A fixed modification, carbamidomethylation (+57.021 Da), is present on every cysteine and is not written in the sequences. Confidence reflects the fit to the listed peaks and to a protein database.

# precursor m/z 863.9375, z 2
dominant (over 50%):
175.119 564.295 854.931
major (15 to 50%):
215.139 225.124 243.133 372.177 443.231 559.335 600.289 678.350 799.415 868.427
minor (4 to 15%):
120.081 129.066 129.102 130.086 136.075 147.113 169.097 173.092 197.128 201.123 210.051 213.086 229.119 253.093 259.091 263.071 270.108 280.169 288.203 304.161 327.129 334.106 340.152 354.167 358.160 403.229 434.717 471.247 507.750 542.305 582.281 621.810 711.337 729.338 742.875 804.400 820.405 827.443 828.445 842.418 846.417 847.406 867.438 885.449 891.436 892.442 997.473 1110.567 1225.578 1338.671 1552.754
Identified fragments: y1 (175.119), y2 (304.161), y3 (403.229), y4 (559.335), y7 (885.449), y7^2 (443.231), y8^2 (507.750), y9^2 (564.295), y10^2 (621.810), y11^2 (678.350), y12^2 (742.875), y13^2 (799.415), b2 (243.133), b3 (372.177), b5 (600.289), b7 (842.418), b13 (1552.754), y4-NH3 (542.305), y7-H2O (867.438), y7-NH3 (868.427), y7-NH3^2 (434.717), y8-NH3 (997.473), y9-NH3 (1110.567), y10-NH3 (1225.578), y11-NH3 (1338.671), b2-H2O (225.124), b3-H2O (354.167), b5-H2O (582.281), a2 (215.139), precursor-H2O^2 (854.931), int LD-CO (201.123), int LD (229.119), int PND (327.129), int ELD-H2O (340.152), int ELD (358.160), int IELD (471.247)
Top candidate: EIELDIEPNDRVER (confident)
Modified residues: none | Theoretical neutral mass: 1725.8533 Da | Bond coverage: 11 of 13 | Source protein: Ubiquitin-like protein NEDD8 (ned-8, Q93725) | Neutral mass: 1725.860 Da

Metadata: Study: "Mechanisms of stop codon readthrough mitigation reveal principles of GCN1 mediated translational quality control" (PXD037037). The study's record names Caenorhabditis elegans and Homo sapiens. Proteins were proteolysed with trypsin. Fragmentation was carried out by HCD, with Q Exactive HF as the instrument.